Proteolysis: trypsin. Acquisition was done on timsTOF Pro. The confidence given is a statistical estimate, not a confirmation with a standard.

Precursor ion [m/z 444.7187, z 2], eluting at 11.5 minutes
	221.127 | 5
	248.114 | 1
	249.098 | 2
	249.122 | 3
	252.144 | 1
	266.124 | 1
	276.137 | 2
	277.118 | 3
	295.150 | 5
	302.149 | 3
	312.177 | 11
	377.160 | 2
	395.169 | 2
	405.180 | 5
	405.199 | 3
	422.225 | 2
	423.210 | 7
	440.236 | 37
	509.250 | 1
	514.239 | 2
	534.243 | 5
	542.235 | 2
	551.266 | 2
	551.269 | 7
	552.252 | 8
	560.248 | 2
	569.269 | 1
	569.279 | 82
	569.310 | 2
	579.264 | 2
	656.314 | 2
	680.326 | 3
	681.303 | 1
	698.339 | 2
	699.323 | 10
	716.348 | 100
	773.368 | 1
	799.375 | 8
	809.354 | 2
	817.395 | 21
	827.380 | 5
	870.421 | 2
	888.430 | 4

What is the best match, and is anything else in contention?
ATFEQHR, firm

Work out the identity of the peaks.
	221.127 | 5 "internal TF-CO"
	248.114 | 1 "?"
	249.098 | 2 "?"
	249.122 | 3 "internal TF"
	252.144 | 1 "?"
	266.124 | 1 "internal QH"
	276.137 | 2 "y4-H2O(2+)"
	277.118 | 3 "internal FE"
	295.150 | 5 "y2-NH3"
	302.149 | 3 "b3-H2O"
	312.177 | 11 "y2"
	377.160 | 2 "internal EQH-H2O"
	395.169 | 2 "internal EQH"
	405.180 | 5 "?"
	405.199 | 3 "?"
	422.225 | 2 "y3-H2O"
	423.210 | 7 "y3-NH3"
	440.236 | 37 "y3"
	509.250 | 1 "?"
	514.239 | 2 "?"
	534.243 | 5 "?"
	542.235 | 2 "internal FEQH"
	551.266 | 2 "?"
	551.269 | 7 "y4-H2O"
	552.252 | 8 "y4-NH3"
	560.248 | 2 "?"
	569.269 | 1 "?"
	569.279 | 82 "y4"
	569.310 | 2 "?"
	579.264 | 2 "?"
	656.314 | 2 "?"
	680.326 | 3 "?"
	681.303 | 1 "?"
	698.339 | 2 "y5-H2O"
	699.323 | 10 "y5-NH3"
	716.348 | 100 "y5"
	773.368 | 1 "?"
	799.375 | 8 "?"
	809.354 | 2 "?"
	817.395 | 21 "y6"
	827.380 | 5 "?"
	870.421 | 2 "?"
	888.430 | 4 "parent"